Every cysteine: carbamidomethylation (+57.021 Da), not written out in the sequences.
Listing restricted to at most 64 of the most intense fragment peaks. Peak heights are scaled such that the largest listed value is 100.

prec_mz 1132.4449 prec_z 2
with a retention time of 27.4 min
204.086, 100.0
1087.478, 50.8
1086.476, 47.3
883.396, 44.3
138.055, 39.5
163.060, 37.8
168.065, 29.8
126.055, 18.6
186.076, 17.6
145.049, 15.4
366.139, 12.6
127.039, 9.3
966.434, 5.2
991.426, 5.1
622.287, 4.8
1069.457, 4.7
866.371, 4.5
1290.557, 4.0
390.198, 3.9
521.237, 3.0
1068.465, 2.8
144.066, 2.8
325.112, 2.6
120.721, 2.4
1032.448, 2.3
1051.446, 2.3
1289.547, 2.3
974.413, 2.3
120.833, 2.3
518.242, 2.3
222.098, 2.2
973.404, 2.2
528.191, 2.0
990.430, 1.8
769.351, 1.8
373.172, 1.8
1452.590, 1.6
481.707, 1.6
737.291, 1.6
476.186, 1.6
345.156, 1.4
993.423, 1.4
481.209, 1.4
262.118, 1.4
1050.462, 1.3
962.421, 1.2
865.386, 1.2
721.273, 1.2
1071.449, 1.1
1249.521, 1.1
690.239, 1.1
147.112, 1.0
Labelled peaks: 147.112 (y1+) | 390.198 (y3+) | 521.237 (y4+) | 622.287 (y5+) | 769.351 (y6+) | 262.118 (b2+) | 737.291 (b6+) | 373.172 (y3-NH3+) | 345.156 (b3-H2O+) | 138.055 (HexNAc fragment) | 144.066 (HexNAc fragment) | 168.065 (HexNAc-2H2O) | 186.076 (HexNAc-H2O) | 204.086 (HexNAc) | 366.139 (HexHexNAc) | 528.191 (Hex2HexNAc) | 883.396 (Y0+) | 1086.476 (Y1+) | 1289.547 (Y2+) | 1087.478 (Y1+ iso1) | 1290.557 (Y2+ iso1)
Rank 1: N[Glycan:HexNAc2Hex6]FTMNEK selected as M+2 - fairly confident, 90%
Modifications: an N-glycan of composition HexNAc2Hex6 on N1; Molecular formula: C89H144N12O53S; Calculated mass: 2260.8662 Da; Share of listed intensity explained: 72%; Source protein: Gamma-glutamyl hydrolase (GGH, Q92820); Neutral mass: 2262.875 Da (M+2 peak); Stretches of unproven order: N5-E6

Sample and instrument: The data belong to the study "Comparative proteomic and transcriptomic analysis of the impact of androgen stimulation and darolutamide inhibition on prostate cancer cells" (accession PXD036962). The sample comes from Homo sapiens. Conditions of this sample: strain: VCaP; material: prostate cancer cell line. Digestion: trypsin. The spectra come from Q Exactive Plus, and fragmentation was by HCD.